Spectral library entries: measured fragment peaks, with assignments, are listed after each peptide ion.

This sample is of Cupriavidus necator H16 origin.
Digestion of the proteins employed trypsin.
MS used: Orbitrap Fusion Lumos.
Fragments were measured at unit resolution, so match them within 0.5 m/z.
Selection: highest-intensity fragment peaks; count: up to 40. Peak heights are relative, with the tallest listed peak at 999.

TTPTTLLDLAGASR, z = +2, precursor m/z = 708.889
(129.1,298)
(130.0,171)
(185.0,225) [b2-18]
(199.0,203)
(203.0,247) [b2]
(207.1,547)
(282.1,306) [b3-18]
(367.1,173)
(385.2,170)
(390.1,220) [y4]
(413.2,337)
(461.2,222) [y5]
(482.7,199)
(487.0,188)
(493.1,215)
(494.9,185)
(499.0,188)
(513.2,245)
(514.9,311)
(533.0,191)
(551.2,165)
(552.9,224)
(564.7,187)
(574.3,393) [y6]
(578.5,222)
(607.7,999) [y12^2+]
(608.2,201)
(610.9,254)
(629.7,188)
(634.5,182)
(667.5,180)
(686.3,213)
(689.2,901) [y7]
(690.6,393)
(802.3,596) [y8]
(915.4,538) [y9]
(976.4,170)
(1016.5,242) [y10]
(1214.6,651) [y12]
(1215.5,176) [y12 13C]
How sure: 0.99